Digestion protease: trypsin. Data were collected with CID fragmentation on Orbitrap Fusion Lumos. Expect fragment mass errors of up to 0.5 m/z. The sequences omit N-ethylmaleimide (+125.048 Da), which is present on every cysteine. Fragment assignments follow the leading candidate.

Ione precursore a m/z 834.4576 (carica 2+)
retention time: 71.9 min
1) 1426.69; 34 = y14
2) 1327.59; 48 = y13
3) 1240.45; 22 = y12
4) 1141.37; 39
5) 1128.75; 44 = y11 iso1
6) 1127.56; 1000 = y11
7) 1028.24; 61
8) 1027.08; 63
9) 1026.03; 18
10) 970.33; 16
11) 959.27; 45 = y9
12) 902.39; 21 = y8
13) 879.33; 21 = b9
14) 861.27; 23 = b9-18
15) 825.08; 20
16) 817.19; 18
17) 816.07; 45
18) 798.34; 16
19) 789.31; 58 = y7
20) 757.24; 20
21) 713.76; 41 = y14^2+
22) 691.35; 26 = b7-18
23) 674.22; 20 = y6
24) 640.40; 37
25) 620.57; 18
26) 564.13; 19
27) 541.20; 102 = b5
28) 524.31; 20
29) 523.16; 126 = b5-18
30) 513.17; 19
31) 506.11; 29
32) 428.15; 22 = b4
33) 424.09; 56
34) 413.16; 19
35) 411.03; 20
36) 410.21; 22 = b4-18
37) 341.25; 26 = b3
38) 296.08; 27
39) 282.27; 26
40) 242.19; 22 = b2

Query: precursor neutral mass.
1666.901 Da. Working: subtract the proton mass 1.00728 from the m/z, then multiply by 2.

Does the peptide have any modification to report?
None.

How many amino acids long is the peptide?
Length: 16 residues.

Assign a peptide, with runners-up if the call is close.
- IQVSIPAGIDNGQSIR, 99%

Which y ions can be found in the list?
y6, y7, y8, y9, y11, y12, y13 and y14.